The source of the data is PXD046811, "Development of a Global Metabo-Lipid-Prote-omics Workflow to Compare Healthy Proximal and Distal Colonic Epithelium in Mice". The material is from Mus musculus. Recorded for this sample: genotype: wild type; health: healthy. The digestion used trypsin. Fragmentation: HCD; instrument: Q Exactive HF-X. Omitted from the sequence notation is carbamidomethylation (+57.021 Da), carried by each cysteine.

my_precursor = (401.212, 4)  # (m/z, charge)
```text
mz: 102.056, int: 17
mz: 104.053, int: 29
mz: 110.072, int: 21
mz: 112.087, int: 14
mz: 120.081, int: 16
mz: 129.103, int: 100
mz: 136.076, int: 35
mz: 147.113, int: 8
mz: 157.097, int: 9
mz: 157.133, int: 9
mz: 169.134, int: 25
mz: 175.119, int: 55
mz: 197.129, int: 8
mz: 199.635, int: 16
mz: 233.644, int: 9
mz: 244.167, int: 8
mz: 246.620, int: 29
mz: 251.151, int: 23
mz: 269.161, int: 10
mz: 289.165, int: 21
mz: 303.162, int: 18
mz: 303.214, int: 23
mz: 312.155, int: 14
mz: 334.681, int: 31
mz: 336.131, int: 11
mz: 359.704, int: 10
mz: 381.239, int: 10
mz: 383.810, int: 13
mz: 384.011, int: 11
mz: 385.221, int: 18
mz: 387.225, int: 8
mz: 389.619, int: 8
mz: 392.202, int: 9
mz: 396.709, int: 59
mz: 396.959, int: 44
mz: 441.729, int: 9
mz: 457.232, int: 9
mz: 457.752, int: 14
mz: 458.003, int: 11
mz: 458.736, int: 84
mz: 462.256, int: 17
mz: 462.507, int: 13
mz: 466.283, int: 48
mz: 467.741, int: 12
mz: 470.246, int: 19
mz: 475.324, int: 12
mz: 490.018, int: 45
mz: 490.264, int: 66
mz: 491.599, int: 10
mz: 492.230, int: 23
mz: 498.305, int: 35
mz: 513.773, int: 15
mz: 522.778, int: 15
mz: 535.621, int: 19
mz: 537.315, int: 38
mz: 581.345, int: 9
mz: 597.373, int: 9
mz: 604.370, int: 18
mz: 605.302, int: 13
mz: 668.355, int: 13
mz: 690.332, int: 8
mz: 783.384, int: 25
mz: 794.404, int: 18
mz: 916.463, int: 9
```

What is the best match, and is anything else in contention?
ESHRLPVDMAYKR (99%)

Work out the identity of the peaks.
458.74 is b8-18^2+; 396.71 is prec-18^4+; 175.12 is y1; 466.28 is y3; 396.96 is prec-17^4+; 537.32 is y4; 136.08 is imm. Y; 334.68 is y5^2+; 104.05 is imm. M; 246.62 is b4-18^2+; 783.38 is y6; 169.13 is internal PV-28; 492.23 is b4-18; 303.21 is y2; 110.07 is imm. H; 303.16 is b5-18^2+; 102.06 is a1; 112.09 is imm. R-17; 312.16 is internal PVD; 668.36 is y5; 467.74 is b8^2+; 336.13 is b3-18; 491.60 is y12^3+; 269.16 is y4^2+; 233.64 is y3^2+; 441.73 is y7^2+; 916.46 is b8-18; 197.13 is internal PV

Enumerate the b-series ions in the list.
b8.